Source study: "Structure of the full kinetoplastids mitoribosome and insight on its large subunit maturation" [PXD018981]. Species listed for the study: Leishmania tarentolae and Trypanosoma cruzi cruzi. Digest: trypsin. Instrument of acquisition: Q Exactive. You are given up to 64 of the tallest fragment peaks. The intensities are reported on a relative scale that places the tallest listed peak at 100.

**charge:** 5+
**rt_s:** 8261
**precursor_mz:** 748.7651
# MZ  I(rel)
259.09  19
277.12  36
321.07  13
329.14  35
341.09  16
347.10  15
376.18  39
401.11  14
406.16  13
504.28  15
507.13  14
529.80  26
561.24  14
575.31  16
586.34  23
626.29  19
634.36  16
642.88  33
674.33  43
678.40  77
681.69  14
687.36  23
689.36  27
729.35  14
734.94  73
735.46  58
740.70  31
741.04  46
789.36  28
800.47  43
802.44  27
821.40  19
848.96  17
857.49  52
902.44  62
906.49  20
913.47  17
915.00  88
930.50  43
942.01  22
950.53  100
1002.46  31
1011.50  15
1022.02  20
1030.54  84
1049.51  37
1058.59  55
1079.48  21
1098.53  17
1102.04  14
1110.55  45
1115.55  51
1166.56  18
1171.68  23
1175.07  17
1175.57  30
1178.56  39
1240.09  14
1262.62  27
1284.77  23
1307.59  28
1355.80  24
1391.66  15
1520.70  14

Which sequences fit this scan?
  NVDIPHYYLFEEC[Carbamidomethyl]C[Carbamidomethyl]ADNMLALIKQLNAKGDGK, almost certain

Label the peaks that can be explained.
259.09,EE internal
277.12,FE internal
321.07,C[Carbamidomethyl]C[Carbamidomethyl] internal
329.14,b3
347.10,C[Carbamidomethyl]AD internal
376.18,y4
406.16,FEE internal
504.28,y5
507.13,C[Carbamidomethyl]C[Carbamidomethyl]AD internal
529.80,y10²⁺
561.24,PHYY internal
575.31,y6
586.34,y11²⁺
642.88,y12²⁺
674.33,PHYYL internal
678.40,y13²⁺
687.36,y19³⁺
689.36,y7
734.94,y14²⁺
740.70,y20³⁺
741.04,y20³⁺+i
800.47,y15²⁺
802.44,y8
821.40,b7-H2O
848.96,y16-NH3²⁺
857.49,y16²⁺
906.49,y17-NH3²⁺
913.47,y9-NH3
915.00,y17²⁺
930.50,y9
942.01,y18-NH3²⁺
950.53,y18²⁺
1002.46,b8
1022.02,y19-NH3²⁺
1030.54,y19²⁺
1058.59,y10
1098.53,b9-NH3
1102.04,y20-NH3²⁺
1110.55,y20²⁺
1115.55,b9
1166.56,y21-NH3²⁺
1171.68,y11
1175.07,y21²⁺
1175.57,y21²⁺+i
1262.62,b10
1284.77,y12
1355.80,y13
1391.66,b11
1520.70,b12